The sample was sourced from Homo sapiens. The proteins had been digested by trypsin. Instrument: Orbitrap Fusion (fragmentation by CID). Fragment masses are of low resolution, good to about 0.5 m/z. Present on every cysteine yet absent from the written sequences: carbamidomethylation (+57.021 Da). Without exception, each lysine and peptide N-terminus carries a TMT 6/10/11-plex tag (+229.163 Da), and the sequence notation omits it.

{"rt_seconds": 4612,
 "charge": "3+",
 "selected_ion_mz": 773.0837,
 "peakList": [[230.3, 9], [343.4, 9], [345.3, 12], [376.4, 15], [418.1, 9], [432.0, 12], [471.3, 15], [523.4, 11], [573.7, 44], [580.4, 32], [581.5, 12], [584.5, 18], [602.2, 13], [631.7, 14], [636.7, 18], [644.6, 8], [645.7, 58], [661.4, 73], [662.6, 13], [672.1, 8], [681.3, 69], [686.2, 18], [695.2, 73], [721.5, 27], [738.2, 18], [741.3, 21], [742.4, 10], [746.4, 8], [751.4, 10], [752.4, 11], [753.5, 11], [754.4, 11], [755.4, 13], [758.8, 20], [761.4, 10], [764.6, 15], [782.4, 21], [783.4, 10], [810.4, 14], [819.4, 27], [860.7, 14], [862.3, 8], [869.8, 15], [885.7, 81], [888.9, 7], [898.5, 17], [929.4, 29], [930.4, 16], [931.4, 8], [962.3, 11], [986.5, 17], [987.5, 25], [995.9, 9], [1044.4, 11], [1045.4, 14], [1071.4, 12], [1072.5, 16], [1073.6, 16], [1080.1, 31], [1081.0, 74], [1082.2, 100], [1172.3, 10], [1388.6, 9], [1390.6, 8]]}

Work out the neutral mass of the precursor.
2316.229 Da, i.e. (m/z − 1.00728) × 3.

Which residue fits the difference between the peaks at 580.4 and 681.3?
The spacing comes out at 100.9. That corresponds to threonine (T), residue mass 101.0.

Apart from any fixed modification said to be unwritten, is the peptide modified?
No, none to report.

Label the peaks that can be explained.
b9^2 695.2, y4 681.3, b8^2 645.7, b6^2 573.7, y3 580.4, y6 929.4, b11^2 819.4, y5 782.4, y6 isotope 930.4, y1 376.4, b12^2 869.8, b7^2 602.2, y3 isotope 581.5, b1 345.3, y2 523.4, y5 isotope 783.4, b9 1388.6, b3 862.3, b13-H2O^2 888.9

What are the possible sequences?
1) DCKPGEGSVFTTGFK: 0.99

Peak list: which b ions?
b1, b3, b6, b7, b8, b9, b11 and b12.